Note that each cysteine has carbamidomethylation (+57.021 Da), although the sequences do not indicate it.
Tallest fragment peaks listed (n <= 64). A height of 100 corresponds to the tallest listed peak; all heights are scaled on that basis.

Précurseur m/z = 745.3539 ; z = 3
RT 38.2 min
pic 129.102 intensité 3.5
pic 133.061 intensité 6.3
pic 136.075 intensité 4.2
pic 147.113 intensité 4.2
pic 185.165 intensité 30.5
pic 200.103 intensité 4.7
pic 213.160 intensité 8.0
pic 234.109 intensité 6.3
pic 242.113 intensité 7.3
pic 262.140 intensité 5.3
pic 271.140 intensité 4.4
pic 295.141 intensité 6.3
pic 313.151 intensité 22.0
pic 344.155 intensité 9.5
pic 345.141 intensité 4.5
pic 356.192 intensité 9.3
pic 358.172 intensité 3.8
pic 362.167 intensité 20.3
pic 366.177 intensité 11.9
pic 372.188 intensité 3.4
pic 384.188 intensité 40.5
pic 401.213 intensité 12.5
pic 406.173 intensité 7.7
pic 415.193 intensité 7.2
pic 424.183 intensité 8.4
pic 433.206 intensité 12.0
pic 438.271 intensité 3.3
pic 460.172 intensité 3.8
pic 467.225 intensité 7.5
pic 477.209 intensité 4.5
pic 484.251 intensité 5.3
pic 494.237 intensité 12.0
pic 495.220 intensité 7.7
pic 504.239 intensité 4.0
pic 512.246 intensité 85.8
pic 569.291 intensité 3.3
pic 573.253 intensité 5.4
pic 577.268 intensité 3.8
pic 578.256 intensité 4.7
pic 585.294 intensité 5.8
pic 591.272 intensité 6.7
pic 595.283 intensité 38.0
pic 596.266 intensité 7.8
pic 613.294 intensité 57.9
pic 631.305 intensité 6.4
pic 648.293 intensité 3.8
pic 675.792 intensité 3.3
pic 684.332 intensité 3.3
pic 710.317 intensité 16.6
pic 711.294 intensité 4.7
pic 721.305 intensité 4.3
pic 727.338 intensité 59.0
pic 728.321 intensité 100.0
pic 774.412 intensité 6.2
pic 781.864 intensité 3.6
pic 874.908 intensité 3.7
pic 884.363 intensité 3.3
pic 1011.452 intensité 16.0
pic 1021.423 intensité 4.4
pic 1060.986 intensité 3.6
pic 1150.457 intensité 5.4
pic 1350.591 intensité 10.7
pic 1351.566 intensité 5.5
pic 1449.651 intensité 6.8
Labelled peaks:
147.113  y1
262.140  y2
721.305  y7
884.363  y8
1021.423  y9
1150.457  y10
1350.591  y12
675.792  y12 2+
1449.651  y13
781.864  y14 2+
874.908  y16 2+
1011.452  y19 2+
1060.986  y20 2+
213.160  b2
129.102  y1-H2O
185.165  a2
136.075  imm(Y)
Sequence: LVGDTGEIVSIEHYGESADDK (90%)
Mods: none
Formula: C95H148N24O38
Calculated mass: 2233.0386 Da
Intensity explained: 15%
Bond coverage: 12 of 20
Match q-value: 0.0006
Measured neutral mass: 2233.040 Da
Order not fixed by the main ion series: G3-T5, G6-E7, S10-I11, G15-D19

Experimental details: The sample: organism: Mycobacterium smegmatis; material: cell lysate immunoprecipitate; treatment: anti-FLAG pull-down; time: 12 h growth. The protein sample was treated with trypsin for digestion. Setup: orbitrap, HCD.